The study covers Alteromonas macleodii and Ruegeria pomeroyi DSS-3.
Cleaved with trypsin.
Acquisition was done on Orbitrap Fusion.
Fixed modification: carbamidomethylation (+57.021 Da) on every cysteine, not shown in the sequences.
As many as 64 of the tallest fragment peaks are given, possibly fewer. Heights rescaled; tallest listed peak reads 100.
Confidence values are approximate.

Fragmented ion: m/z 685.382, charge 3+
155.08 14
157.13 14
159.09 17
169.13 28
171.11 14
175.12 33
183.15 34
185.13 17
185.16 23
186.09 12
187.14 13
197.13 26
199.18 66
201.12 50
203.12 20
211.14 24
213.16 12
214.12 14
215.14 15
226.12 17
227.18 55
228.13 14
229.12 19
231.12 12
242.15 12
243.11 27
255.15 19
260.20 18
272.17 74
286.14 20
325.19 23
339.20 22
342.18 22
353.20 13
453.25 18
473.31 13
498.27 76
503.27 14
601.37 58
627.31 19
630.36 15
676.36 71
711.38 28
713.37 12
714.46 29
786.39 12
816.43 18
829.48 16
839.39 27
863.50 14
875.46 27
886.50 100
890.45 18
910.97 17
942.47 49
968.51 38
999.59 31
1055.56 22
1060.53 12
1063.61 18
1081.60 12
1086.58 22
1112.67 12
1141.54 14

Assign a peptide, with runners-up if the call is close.
ILAGPTCTQLLGDLGANVIK
Reliability: 99%
Close rivals: n/a

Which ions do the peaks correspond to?
a2 199.18, int(AGP) 226.12, b2 227.18, int(LAG) 242.15, int(GAN) 243.11, y2 260.20, int(LGD) 286.14, int(LAGP) 339.20, int(GANV) 342.18, y4 473.31, y6 601.37, b7 713.37, y8 829.48, y9 886.50, b9 942.47, y10 999.59, b10 1055.56, y11 1112.67

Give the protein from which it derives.
CAIB/BAIF family protein (SPO2886, Q5LPG2, Ruegeria pomeroyi), residues 22 to 41.

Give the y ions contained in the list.
y2, y4, y6, y8, y9, y10 and y11.